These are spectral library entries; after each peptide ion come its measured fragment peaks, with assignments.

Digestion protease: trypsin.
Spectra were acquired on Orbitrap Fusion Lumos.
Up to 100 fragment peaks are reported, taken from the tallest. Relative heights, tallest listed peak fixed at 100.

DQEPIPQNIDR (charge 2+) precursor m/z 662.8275
BEGIN PEAKS
742.382 100 y(6)
952.519 85 y(8)
244.092 35 b(2)
133.061 15
183.149 12 internal PI-CO
373.135 12 b(3)
227.066 11 b(2)-NH3
1081.557 11 y(9)
175.119 10 y(1)
356.108 6 b(3)-NH3
226.082 6 b(2)-H2O
725.355 5 y(6)-NH3
1063.556 5 y(9)-H2O
855.462 4 y(7)
517.274 3 y(4)
453.160 3 b(4)-NH3
296.087 3
645.325 3 y(5)
209.055 3
241.081 3
211.143 2 internal PI
355.124 2 b(3)-H2O
363.184 2 y(6)-NH3²⁺
216.098 2 a(2)
120.080 2
470.186 2 b(4)
178.189 2
935.495 2 y(8)-NH3
226.119 2 internal PQ
568.269 2 internal PQNID
129.065 2
235.118 2
453.239 2
338.095 2
778.405 1
290.144 1 y(2)
328.113 1
340.161 1 internal PQN
129.102 1
338.136 1
184.071 1
199.071 1
110.071 1
1157.537 1
585.300 1
102.055 1 immonium E
366.403 1
END PEAKS
Confidence: near certain

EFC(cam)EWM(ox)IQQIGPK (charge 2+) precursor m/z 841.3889
BEGIN PEAKS
270.108 100
301.186 84 y(3)
458.273 71
621.337 65
133.043 52 immonium C(cam)
1052.585 48 y(9)-CH4SO
1120.562 48
783.473 47 y(7)
992.505 44
863.457 43
866.510 43 y(8)-CH4SO
249.123 42 a(2)
750.379 42
419.137 41 b(3)-H2O
670.388 39 y(6)
1249.609 39
414.273 37 y(4)
290.079 34
136.076 29
1412.669 26
242.114 25
199.071 23
120.081 22 immonium F
244.166 20 y(2)
259.107 20 b(2)-H2O
930.513 19 y(8)
231.113 19
653.362 18 y(6)-NH3
175.118 18
433.172 17
441.244 15
277.119 15 b(2)
276.167 14
129.102 14 y(1)-H2O
437.147 14 b(3)
159.091 13 immonium W
201.124 13
370.138 13
293.113 12
548.183 12 b(4)-H2O
542.330 12 y(5)
1116.595 12 y(9)
1104.524 12
147.112 12 y(1)
262.151 12
197.128 11
1182.632 11
102.055 11 a(1)
819.314 10
1103.543 10
169.134 10
1232.567 10
328.129 9
242.150 9
525.306 9 y(5)-NH3
562.218 9
1181.610 9
141.065 9
226.155 9 y(2)-H2O
155.081 9
388.151 9
690.279 8
1245.662 8
524.316 8
353.182 7
110.071 7
371.195 7
403.518 7
1102.558 7
476.164 7 internal C(cam)EW
387.209 6
173.093 6
342.177 6
607.315 6
130.085 6 y(1)-NH3
127.086 5
116.016 5
181.061 5
115.700 4
115.690 4
109.092 3
END PEAKS
Confidence: near certain

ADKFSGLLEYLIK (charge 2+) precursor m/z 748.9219
BEGIN PEAKS
129.102 100 y(1)-H2O
1035.606 63 y(9)
1182.676 43 y(10)
462.233 29 b(4)
948.577 23 y(8)
226.118 21
536.344 21 y(4)
147.112 20 y(1)
260.196 19 y(2)
444.222 19 b(4)-H2O
1310.766 16 y(11)
663.335 14
244.129 14 internal DK
776.419 14
778.469 13 y(6)
297.156 12 b(3)-H2O
136.076 12 immonium Y
1124.559 11 b(10)
373.281 11 y(3)
665.388 11 y(5)
961.495 11 b(9)
406.196 10 internal LEY
130.086 10 y(1)-NH3
549.260 9 b(5)
500.269 7
810.402 7
719.374 7 b(7)
434.241 7 a(4)
689.386 6
923.485 6
315.166 6 b(3)
1237.642 6 b(11)
231.149 6
1164.666 5 y(10)-H2O
645.327 5
647.369 5 y(5)-H2O
519.282 5 internal LLEY
576.303 5
277.152 5 internal YL
243.133 4 internal LE
635.341 4
187.071 4 b(2)
832.455 4 b(8)
391.197 4 internal DKF
1051.570 4
938.495 3
891.551 3 y(7)
199.180 3 internal LL-CO
371.229 3 internal SGLL
482.260 3
758.409 3
120.080 3 immonium F
258.145 3 internal SGL
293.113 3 internal EY
740.416 3
254.113 3
209.091 3
242.185 3 y(2)-H2O
405.212 3 internal FSGL
159.076 2 a(2)
892.566 2
632.373 2
782.400 2
713.398 2 y(12)²⁺
373.188 2
141.066 2
377.221 2
276.168 2 internal KF
363.200 2 internal KFS
416.229 2
419.193 2
531.262 2
691.375 2 a(7)
905.480 2
889.498 2
731.392 2
490.301 2
171.113 2 internal GL
227.174 2 internal LL
533.310 2
473.276 2
943.488 2 b(9)-H2O
814.440 2 b(8)-H2O
713.909 2
491.282 1
249.160 1 internal YL-CO
629.337 1
532.243 1 b(5)-NH3
241.133 1
606.290 1 b(6)
775.436 1
648.336 1
1017.593 1 y(9)-H2O
101.107 1 immonium K
1219.232 1
613.357 1
568.334 1
539.782 1
661.386 1
878.469 1
END PEAKS
Confidence: near certain

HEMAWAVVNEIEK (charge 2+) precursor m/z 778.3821
BEGIN PEAKS
267.108 100 b(2)
110.071 97 immonium H
1555.751 64 precursor
825.369 57 b(7)
726.301 53 b(6)
380.138 52 b(3)-H2O
239.113 45 a(2)
901.499 36 y(8)
469.185 35 b(4)
924.439 35 b(8)
1289.651 33 y(11)
632.325 33 y(5)
1167.523 32 b(10)
731.392 30 y(6)
398.148 28 b(3)
1087.576 27 y(9)
258.146 26 y(2)-H2O
249.098 25 b(2)-H2O
655.264 24 b(5)
1158.609 24 y(10)
830.462 23 y(7)
276.155 23 y(2)
244.092 20 internal NE
147.112 20 y(1)
389.238 18 y(3)
460.200 18 internal MAWA
1418.698 14 y(12)
627.270 14 a(5)
343.162 13 internal VNE
129.102 13 y(1)-H2O
130.086 12 y(1)-NH3
518.283 12 y(4)
1038.482 11 b(9)
559.269 11
357.182 10
221.103 10
797.373 9 a(7)
159.091 8 immonium W
513.267 8
214.118 8 internal VN
1537.737 7
240.136 6
770.381 6
788.396 6
428.225 6 internal AWAV
413.191 6 b(7)²⁺
688.305 6
589.244 6
698.308 6 a(6)
226.082 6 internal NE-H2O
593.296 5
546.276 5
329.158 5 internal AWA
194.092 5
442.229 5 internal VVNE
699.337 5
243.134 5 internal EI
615.301 5 y(5)-NH3
102.055 5 immonium E
456.249 4
441.192 4 a(4)
500.274 4 y(4)-H2O
138.066 4
708.299 4
527.296 4
332.128 4 internal EMA
222.087 4
451.175 3 b(4)-H2O
1149.542 3
124.039 3
362.127 3
989.516 3
760.369 3
714.368 3 y(6)-NH3
486.218 3 internal NEIE
639.295 3
658.338 3
988.532 3
143.117 3
176.081 3
133.060 3
896.449 3 a(8)
313.187 3 internal VVN
531.273 3
1280.602 3 b(11)
1030.462 3
389.165 3 internal MAW
175.117 3
500.197 2
216.098 2 internal NE-CO
659.355 2
807.356 2 b(7)-H2O
405.161 2
713.369 2
611.267 2
315.128 2
738.361 2
178.211 2
381.212 2
1150.498 2 b(10)-NH3
END PEAKS
Confidence: near certain

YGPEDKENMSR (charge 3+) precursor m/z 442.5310
BEGIN PEAKS
883.466 100
136.076 44 immonium Y
1105.492 27 y(9)
879.397 19 y(7)
1162.514 19 y(10)
636.275 16 y(5)
1008.440 15 y(8)
990.427 15 y(8)-H2O
764.371 13 y(6)
507.233 12 y(4)
127.086 7 internal GP-CO
129.102 6
262.151 5 y(2)
393.191 5 y(3)
110.071 5
175.119 5 y(1)
215.114 4
155.081 4 internal GP
1088.475 4 y(9)-NH3
199.107 4 internal PE-CO
1144.501 4 y(10)-H2O
624.279 4
193.097 4 a(2)
148.076 3
221.092 3 b(2)
158.092 3 y(1)-NH3
342.128 3 internal PED
862.372 3 y(7)-NH3
227.102 3 internal PE
147.113 3
511.195 3
618.261 3 y(5)-H2O
130.086 2
510.192 2
399.150 2 internal GPED
252.108 2
119.049 2
147.044 2
1069.462 2
487.213 2 internal DKEN
623.278 2
284.124 2 internal GPE
486.709 2
746.415 2
244.164 1
226.118 1
490.208 1 y(4)-NH3
260.197 1
747.350 1 y(6)-NH3
172.108 1
581.253 1
244.126 1 internal DK
381.152 1
484.203 1
1127.475 1
266.113 1 internal GPE-H2O
END PEAKS
Confidence: near certain

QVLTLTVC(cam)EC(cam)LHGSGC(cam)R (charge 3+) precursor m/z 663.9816
BEGIN PEAKS
288.203 100
175.119 10 y(1)
376.187 8
1235.470 8 y(10)
646.358 7
1435.588 5 y(12)
673.283 5 y(6)
536.224 5 y(5)
386.203 5
271.176 4
1334.538 4 y(11)
200.139 3 a(2)
1971.923 2
158.092 2 y(1)-NH3
183.113 2
403.229 2
1649.720 2 y(14)
1548.670 2 y(13)
182.129 2
946.395 2 y(8)
210.124 2 b(2)-H2O
407.228 1
215.139 1
786.368 1 y(7)
187.144 1
201.123 1
228.134 1 b(2)
461.277 1
533.271 1
233.165 1
1075.438 1 y(9)
261.160 1
229.118 1
489.271 1
629.341 1
END PEAKS
Confidence: near certain